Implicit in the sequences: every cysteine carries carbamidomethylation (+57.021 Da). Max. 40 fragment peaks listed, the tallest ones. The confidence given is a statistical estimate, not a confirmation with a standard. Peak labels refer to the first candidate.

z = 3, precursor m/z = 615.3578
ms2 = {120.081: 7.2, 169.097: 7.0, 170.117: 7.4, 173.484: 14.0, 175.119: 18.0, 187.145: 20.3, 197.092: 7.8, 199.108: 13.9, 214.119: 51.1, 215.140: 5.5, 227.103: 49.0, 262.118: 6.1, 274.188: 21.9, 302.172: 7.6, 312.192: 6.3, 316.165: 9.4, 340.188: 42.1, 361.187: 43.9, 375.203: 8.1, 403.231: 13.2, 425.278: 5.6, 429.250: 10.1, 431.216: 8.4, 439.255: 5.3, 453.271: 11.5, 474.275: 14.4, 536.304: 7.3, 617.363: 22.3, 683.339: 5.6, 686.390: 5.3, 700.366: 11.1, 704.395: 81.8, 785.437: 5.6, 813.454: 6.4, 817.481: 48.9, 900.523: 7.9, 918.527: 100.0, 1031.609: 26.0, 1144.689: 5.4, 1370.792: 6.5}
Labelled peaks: 175.119 y1; 274.188 y2; 403.231 y3; 617.363 y4; 704.395 y5; 817.481 y6; 918.527 y7; 1031.609 y8; 1144.689 y9; 1370.792 y11; 214.119 b2; 361.187 b3; 474.275 b4; 700.366 b6; 813.454 b7; 686.390 y5-H2O; 900.523 y7-H2O; 197.092 b2-NH3; 683.339 b6-NH3; 187.145 internal-IT-CO; 199.108 internal-PE-CO; 215.140 internal-IT; 227.103 internal-PE; 262.118 internal-NF; 302.172 internal-SK[+86.0368]; 340.188 internal-LPE; 375.203 internal-NFL; 431.216 internal-SK[+86.0368]E; 453.271 internal-LPEI; 120.081 F immonium
Best hit: VNFLPEIITLSK[+86.0368]EVR
ID confidence: 90%
Calculated monoisotopic mass: 1843.0455 Da; Precursor mass error: +3.3 ppm; Intensity explained: 90%; Backbone bonds with an ion: 12 of 14; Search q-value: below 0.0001; Protein match: Cytoplasmic dynein 1 heavy chain 1 (Dync1h1, Q9JHU4); Residues: 735-749; Organism: Mus musculus; Order not fixed by the main ion series: V1-N2, P5-E6

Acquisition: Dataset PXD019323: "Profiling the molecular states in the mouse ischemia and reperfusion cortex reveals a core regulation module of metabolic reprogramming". Sample source (organism): Mus musculus. The proteins underwent trypsin digestion. Run on Q Exactive Plus, fragmented with HCD.